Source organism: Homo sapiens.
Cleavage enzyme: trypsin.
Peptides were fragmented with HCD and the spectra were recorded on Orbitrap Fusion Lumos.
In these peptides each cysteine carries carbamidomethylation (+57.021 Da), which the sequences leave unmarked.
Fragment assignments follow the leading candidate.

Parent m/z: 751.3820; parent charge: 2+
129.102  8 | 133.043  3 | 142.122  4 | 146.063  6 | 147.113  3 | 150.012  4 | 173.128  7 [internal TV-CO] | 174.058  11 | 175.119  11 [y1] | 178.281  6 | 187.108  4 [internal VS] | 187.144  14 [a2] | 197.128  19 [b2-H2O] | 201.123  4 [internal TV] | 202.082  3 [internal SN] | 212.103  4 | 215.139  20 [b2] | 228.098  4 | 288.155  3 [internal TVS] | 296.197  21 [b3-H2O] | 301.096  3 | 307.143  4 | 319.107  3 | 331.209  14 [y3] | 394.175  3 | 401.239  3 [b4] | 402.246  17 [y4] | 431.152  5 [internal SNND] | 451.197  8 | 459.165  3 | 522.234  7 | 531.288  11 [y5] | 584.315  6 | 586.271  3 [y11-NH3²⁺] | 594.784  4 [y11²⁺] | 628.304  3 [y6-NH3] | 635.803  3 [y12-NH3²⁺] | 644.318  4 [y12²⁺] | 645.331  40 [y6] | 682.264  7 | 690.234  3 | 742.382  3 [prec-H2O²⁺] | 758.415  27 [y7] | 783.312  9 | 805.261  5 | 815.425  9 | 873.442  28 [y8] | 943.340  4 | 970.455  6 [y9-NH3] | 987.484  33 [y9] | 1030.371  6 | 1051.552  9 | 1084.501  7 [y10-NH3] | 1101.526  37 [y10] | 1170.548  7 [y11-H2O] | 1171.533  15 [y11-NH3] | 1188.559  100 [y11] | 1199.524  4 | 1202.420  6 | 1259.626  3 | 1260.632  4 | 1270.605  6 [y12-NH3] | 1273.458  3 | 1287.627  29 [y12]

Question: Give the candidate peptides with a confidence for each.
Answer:
1. LTVSNNDINEAGVR	secure, 99%

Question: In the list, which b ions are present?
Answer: b2 and b4.